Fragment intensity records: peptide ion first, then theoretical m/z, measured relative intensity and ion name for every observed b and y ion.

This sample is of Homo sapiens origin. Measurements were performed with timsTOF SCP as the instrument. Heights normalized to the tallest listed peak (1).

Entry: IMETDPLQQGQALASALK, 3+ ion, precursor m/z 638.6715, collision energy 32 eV
590.249  1.000 <b5>
673.424  0.674 <y7>
800.386  0.620 <b7>
801.483  0.304 <y8>
858.504  0.533 <y9>

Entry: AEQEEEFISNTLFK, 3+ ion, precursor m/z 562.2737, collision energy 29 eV
622.356  0.461 <y5>
709.388  1.000 <y6>
716.273  0.989 <b6>
822.472  0.956 <y7>
863.342  0.583 <b7>

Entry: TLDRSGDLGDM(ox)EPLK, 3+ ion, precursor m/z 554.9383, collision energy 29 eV
357.250  0.723 <y3>
373.177  0.610 <b7++>
429.719  0.667 <b8++>
459.734  0.736 <y8++>
486.267  0.308 <b4>
486.292  0.585 <y4>
517.247  0.233 <y9++>
630.321  0.396 <b6>
633.328  0.182 <y5>
667.324  0.736 <y12++>
702.309  0.484 <b13++>
724.838  1.000 <y13++>
745.348  0.648 <b7>
748.355  0.333 <y6>
781.380  0.705 <y14++>
805.376  0.497 <y7>
858.432  0.428 <b8>
1177.541  0.340 <y11>

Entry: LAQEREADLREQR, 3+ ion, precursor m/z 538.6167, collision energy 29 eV
303.178  0.620 <y2>
313.187  0.043 <b3>
351.206  1.000 <y5++>
432.220  0.106 <y3>
444.238  0.664 <y7++>
508.760  0.457 <y8++>
598.331  0.336 <b5>
656.336  0.375 <b11++>
798.410  0.490 <b7>
913.437  0.909 <b8>

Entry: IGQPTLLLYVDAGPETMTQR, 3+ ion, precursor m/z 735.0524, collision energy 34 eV
404.225  0.347 <y3>
535.266  0.488 <y4>
636.313  1.000 <y5>
723.440  0.537 <b7>
765.356  0.645 <y6>
836.524  0.488 <b8>
862.409  0.471 <y7>
952.993  0.421 <y17++>
1105.494  0.174 <y10>

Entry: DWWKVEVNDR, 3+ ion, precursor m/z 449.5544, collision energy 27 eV
290.146  0.835 <y2>
404.189  0.341 <y3>
503.257  1.000 <y4>
632.300  0.659 <y5>
715.356  0.729 <b5>
731.368  0.953 <y6>
844.399  0.659 <b6>

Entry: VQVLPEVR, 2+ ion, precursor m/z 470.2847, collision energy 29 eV
228.134  0.794 <b2>
274.187  0.279 <y2>
440.287  0.327 <b4>
500.283  0.540 <y4>
613.367  0.473 <y5>
712.435  1.000 <y6>

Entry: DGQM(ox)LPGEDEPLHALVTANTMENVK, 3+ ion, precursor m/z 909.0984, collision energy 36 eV
301.114  0.587 <b3>
360.224  0.340 <y3>
448.150  0.438 <b4>
561.234  1.000 <b5>
658.286  0.428 <b6>
810.372  0.222 <b15++>
859.906  0.510 <b16++>
910.430  0.098 <b17++>
1005.994  0.387 <y18++>
1007.483  0.448 <y9>
1034.504  0.768 <y19++>
1083.031  0.345 <y20++>
1139.573  0.371 <y21++>

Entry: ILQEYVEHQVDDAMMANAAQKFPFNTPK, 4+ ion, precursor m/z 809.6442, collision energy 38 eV
227.175  0.625 <b2>
244.166  0.725 <y2>
589.322  0.767 <y10++>
606.325  0.683 <y5>
681.862  0.808 <y12++>
848.421  0.842 <y15++>
875.451  0.750 <b7>
941.453  1.000 <y17++>
1140.568  0.742 <b9>

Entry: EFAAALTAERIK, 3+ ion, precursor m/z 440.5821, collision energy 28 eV
359.216  1.000 <y6++>
416.298  0.615 <y3>
545.341  0.725 <y4>
616.378  0.101 <y5>
717.425  0.688 <y6>
830.509  0.816 <y7>

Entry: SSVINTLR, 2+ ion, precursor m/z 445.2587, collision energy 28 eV
274.140  0.433 <b3>
389.251  0.230 <y3>
503.294  0.337 <y4>
616.378  1.000 <y5>
715.446  0.544 <y6>
802.478  0.330 <y7>

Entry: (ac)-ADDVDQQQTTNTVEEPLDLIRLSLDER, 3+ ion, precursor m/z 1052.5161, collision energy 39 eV
304.162  0.820 <y2>
344.109  0.888 <b3>
419.188  0.257 <y3>
443.177  0.917 <b4>
444.749  0.617 <y7++>
501.291  0.708 <y8++>
557.833  0.379 <y9++>
558.204  0.558 <b5>
615.346  0.485 <y10++>
619.305  0.209 <y5>
686.263  0.524 <b6>
720.414  0.641 <y12++>
732.389  0.374 <y6>
784.936  0.374 <y13++>
814.321  1.000 <b7>
849.457  0.257 <y14++>
942.380  0.437 <b8>
1006.537  0.626 <y17++>
1043.428  0.568 <b9>
1057.060  0.471 <y18++>
1107.584  0.631 <y19++>
1171.614  0.350 <y20++>
1235.643  0.447 <y21++>
1312.638  0.447 <b23++>